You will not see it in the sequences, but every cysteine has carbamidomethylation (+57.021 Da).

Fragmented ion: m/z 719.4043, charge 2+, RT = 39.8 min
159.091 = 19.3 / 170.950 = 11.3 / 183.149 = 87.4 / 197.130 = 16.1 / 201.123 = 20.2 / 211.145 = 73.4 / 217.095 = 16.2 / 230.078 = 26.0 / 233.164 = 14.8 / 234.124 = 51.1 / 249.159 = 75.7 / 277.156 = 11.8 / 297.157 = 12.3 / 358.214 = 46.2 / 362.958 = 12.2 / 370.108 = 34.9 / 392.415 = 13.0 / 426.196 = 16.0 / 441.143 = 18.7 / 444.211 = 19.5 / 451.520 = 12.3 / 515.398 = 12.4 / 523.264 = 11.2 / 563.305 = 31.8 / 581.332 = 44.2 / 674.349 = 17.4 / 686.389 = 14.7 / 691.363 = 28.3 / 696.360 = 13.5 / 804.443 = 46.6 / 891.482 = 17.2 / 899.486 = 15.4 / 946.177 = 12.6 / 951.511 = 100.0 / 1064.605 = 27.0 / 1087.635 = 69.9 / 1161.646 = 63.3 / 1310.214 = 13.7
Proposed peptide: YLPLFIQSIESK
Match probability: 0.99
Modifications: none; Precursor mass error: +1.8 ppm; Backbone bonds with an ion: 6 of 11
Labelled peaks:
y5+: 563.305
y6+: 691.363
y7+: 804.443
y8+: 951.511
y9+: 1064.605
y10+: 1161.646
y10++: 581.332
b2+: 277.156
a2+: 249.159
internal-PLF: 358.214
internal-PLFIQS: 686.389

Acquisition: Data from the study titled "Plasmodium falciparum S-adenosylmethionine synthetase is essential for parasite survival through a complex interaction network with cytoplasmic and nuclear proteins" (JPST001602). Sample details: organism: Plasmodium falciparum; strain: NF54; extract: streptavidin pull-down of biotinylated proteins; method: nanoLC-MS/MS Orbitrap Exploris 480 DDA positive mode. The proteins had been digested by trypsin. Which fragmentation method? HCD.